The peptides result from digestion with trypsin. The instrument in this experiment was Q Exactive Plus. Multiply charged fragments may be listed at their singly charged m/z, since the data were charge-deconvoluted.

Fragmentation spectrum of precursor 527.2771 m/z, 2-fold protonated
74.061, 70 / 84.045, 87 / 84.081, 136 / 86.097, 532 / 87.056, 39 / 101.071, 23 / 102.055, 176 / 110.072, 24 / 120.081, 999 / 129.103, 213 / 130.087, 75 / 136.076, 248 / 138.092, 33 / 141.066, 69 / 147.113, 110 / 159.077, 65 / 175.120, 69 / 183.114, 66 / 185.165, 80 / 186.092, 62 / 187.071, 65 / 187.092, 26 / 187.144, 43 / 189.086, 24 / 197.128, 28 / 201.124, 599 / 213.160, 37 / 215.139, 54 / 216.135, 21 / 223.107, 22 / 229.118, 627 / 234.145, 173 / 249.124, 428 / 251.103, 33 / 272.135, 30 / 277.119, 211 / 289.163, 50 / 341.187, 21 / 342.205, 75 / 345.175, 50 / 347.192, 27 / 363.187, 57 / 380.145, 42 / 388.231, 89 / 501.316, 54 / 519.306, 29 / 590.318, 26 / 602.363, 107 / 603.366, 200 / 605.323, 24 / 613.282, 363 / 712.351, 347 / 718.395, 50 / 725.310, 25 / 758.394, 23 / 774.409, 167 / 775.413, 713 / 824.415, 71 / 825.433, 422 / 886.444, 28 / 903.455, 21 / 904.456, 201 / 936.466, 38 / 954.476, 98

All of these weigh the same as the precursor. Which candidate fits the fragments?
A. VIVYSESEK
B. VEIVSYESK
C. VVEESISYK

B, namely VEIVSYESK.

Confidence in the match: almost certain, 99%
Fragment matches:
229.118 b2+
201.124 a2+
86.097 imm. L/I
825.433 y7+
613.282 y5+
712.351 y6+
136.076 imm. Y
129.103 y1-H2O+
102.055 imm. E
234.145 y2+
84.081 imm. K-NH3
147.113 y1+
954.476 y8+
84.045 imm. E-H2O
185.165 internal-IV-CO
130.087 y1-NH3+
342.205 b3+
363.187 y3+
345.175 y3-H2O+
380.145 internal-SYE
936.466 y8-H2O+
213.160 internal-IV
251.103 internal-SY
223.107 internal-SY-CO
216.135 y2-H2O+